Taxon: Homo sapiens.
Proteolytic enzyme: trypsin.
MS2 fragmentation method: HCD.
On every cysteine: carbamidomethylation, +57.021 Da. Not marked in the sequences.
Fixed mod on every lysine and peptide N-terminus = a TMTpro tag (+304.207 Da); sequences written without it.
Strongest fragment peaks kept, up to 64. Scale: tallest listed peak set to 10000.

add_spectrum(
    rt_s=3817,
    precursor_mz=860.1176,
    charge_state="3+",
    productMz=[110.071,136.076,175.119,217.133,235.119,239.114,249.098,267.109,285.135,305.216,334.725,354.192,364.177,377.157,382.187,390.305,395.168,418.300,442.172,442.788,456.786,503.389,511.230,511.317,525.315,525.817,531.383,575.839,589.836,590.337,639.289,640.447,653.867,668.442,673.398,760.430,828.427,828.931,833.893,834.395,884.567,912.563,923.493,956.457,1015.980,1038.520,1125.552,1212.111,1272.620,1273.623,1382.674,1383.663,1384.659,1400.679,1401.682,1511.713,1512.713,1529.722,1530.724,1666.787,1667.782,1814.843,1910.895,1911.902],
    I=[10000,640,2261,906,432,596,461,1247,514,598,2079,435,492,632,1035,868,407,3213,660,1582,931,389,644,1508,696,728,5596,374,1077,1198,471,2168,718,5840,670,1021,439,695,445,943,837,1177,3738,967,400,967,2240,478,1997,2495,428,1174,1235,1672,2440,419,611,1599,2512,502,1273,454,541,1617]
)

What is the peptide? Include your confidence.
LLHPFHEQFSDYSGSQILR, probability 0.99

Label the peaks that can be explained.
[(110.071, "H immonium"), (668.442, "b3"), (531.383, "b2"), (923.493, "y8"), (418.300, "b1"), (1530.724, "y13 iso1"), (1273.623, "y11 iso1"), (1401.682, "y12 iso1"), (175.119, "y1"), (1125.552, "y10"), (640.447, "a3"), (334.725, "b3^2+"), (1272.620, "y11"), (1400.679, "y12"), (1529.722, "y13"), (267.109, "HE internal"), (1384.659, "y12-17 iso1"), (590.337, "b7^2+ iso1"), (912.563, "b5"), (1383.663, "y12-17"), (589.836, "b7^2+"), (382.187, "HPF internal"), (760.430, "y7"), (1038.520, "y9"), (456.786, "b5^2+"), (390.305, "a1"), (884.567, "a5"), (525.817, "b6^2+ iso1"), (653.867, "b8^2+"), (525.315, "b6^2+"), (828.931, "b11^2+ iso1"), (673.398, "y6"), (511.230, "PFHE internal"), (136.076, "Y immonium"), (377.157, "HEQ-18 internal"), (1512.713, "y13-18 iso1"), (305.216, "cleaved tag"), (239.114, "HE-28 internal"), (1910.895, "y16"), (285.135, "FH internal"), (1666.787, "y14"), (639.289, "PFHEQ internal"), (249.098, "HE-18 internal"), (833.893, "y14^2+"), (828.427, "b11^2+"), (235.119, "HP internal"), (1382.674, "y12-18"), (1511.713, "y13-18"), (395.168, "HEQ internal"), (1015.980, "y17-17^2+"), (503.389, "a2")]